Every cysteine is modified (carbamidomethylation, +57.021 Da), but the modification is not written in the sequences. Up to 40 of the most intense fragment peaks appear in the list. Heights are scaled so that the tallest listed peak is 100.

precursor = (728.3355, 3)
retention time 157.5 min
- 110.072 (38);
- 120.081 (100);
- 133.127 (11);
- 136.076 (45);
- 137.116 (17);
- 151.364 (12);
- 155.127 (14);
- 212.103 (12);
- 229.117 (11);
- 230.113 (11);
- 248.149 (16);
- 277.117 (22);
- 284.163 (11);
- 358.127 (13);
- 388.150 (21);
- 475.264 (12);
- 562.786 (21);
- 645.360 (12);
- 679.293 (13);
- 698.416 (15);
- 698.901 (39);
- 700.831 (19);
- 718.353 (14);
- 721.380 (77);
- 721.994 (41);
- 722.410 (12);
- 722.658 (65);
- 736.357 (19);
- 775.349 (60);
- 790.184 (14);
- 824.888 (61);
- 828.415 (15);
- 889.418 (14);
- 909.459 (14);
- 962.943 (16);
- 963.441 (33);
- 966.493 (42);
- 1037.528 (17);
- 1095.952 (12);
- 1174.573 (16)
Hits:
1. QEFEVMEDHAGTYGLGDRK with an M+1 precursor | 0.90
Modified residues: none; Formula: C93H140N26O33S; Calculated monoisotopic mass: 2180.9797 Da; From protein: Microtubule-associated protein tau (MAPT, P10636); Position in protein: 6-24; Species: Homo sapiens
Assigned peaks: y4 at 475.264; y6 at 645.360; y8 at 909.459; y9 at 966.493; y10 at 1037.528; y11 at 1174.573; y14^2 at 775.349; y15^2 at 824.888; y16^2 at 889.418; y17^2 at 962.943; y13-H2O^2 at 700.831; b3-NH3 at 388.150; a2 at 230.113; p-H2O^3 at 721.994; internal-EV at 229.117; internal-EF at 277.117; imm H at 110.072; imm F at 120.081; imm Y at 136.076; y17^2 iso1 at 963.441

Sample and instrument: The material is from Homo sapiens. Conditions of this sample: strain: HCT116; material: cells; medium: SILAC RPMI 1640 with dialysed fetal bovine serum; method: triple SILAC, Q Exactive DDA Top12 proteome. Proteolytic enzyme: trypsin. The technique used to fragment the peptides was HCD.